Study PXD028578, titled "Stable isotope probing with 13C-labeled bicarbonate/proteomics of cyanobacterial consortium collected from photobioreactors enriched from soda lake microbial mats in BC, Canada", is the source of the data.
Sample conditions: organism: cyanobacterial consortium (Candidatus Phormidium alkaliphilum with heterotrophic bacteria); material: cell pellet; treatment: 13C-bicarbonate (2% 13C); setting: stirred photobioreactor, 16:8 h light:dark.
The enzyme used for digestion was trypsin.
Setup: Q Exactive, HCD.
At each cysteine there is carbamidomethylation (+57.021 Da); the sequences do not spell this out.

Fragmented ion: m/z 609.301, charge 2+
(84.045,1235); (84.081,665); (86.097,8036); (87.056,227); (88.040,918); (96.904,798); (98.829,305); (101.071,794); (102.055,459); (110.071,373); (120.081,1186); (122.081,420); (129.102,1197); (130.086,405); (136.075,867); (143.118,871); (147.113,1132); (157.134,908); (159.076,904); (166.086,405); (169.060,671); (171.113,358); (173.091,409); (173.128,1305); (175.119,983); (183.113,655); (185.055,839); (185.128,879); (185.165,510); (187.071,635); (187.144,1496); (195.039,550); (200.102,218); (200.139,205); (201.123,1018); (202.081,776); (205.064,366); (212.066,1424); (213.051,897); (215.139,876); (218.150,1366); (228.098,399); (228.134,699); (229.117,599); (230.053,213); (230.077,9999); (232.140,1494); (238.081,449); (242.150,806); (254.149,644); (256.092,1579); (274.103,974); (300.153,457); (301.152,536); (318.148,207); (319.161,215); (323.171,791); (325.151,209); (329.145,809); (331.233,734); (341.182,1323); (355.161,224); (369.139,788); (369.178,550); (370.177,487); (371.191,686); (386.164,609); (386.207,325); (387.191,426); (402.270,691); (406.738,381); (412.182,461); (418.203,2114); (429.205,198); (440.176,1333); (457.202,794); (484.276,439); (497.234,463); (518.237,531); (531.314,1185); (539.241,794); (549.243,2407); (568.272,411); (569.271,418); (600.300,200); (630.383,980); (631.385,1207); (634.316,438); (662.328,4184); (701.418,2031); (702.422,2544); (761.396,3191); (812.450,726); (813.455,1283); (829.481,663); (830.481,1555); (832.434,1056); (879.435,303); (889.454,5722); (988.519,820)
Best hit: DNVGAVLMGEGR
Conf.: 0.99
PTMs: none | Formula: C49H84N16O18S | Measured neutral mass: 1216.587 Da
Peak assignments:
mz,ion
84.045,E-H2O immonium
86.097,L/I immonium
87.056,N immonium
88.040,a1
102.055,E immonium
143.118,internal AV-CO
159.076,internal GE-CO
169.060,internal GE-H2O
171.113,internal AV
175.119,y1
187.071,internal GE
202.081,a2
212.066,b2-H2O
213.051,b2-NH3
228.134,internal VGA
230.077,b2
232.140,y2
301.152,a3
329.145,b3
369.139,b4-NH3
386.164,b4
418.203,y4
440.176,b5-NH3
457.202,b5
539.241,b6-NH3
549.243,y5
600.300,parent-H2O++
662.328,y6
761.396,y7
832.434,y8
889.454,y9
988.519,y10